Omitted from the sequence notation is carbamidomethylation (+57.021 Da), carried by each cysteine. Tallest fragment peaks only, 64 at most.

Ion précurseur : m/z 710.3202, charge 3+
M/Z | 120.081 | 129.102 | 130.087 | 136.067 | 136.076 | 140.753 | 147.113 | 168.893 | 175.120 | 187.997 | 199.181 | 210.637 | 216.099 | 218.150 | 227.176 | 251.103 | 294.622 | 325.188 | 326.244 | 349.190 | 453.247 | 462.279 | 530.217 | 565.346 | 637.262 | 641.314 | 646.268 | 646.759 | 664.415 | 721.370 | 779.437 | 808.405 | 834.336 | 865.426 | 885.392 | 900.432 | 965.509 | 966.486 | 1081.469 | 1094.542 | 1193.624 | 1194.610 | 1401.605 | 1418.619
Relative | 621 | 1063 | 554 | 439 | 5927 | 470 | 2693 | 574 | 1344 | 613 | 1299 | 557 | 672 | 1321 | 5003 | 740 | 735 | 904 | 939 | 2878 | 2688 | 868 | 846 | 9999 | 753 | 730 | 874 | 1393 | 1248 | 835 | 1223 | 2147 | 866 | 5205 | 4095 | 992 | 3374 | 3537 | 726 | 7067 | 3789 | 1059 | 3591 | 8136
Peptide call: NPIQSTEDYDTGSQMIMAK - 99%
Modified residues: none; Molecular formula: C88H141N23O34S2; Precursor error: -3.1 ppm; Explained intensity: 37%; Backbone bonds with an ion: 12 of 18; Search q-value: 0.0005; Protein match: Tubulin-specific chaperone E (LOC113506772, A0A7E5WX43); Position in protein: 370-388; Precursor neutral mass: 2127.939 Da
Fragment ions: 129.102 [y1-H2O]; 130.087 [y1-NH3]; 136.076 [imm. Y]; 147.113 [y1]; 218.150 [y2]; 325.188 [b3]; 349.190 [y3]; 453.247 [b4]; 462.279 [y4]; 641.314 [b6]; 721.370 [y6]; 808.405 [y7]; 865.426 [y8]; 885.392 [b8]; 966.486 [y9]

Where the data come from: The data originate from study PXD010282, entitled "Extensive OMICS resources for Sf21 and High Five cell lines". Species in the dataset: Spodoptera frugiperda and Trichoplusia ni. The digestion used trypsin. Where isotope peaks gave a fragment's charge, it was converted to its singly charged m/z.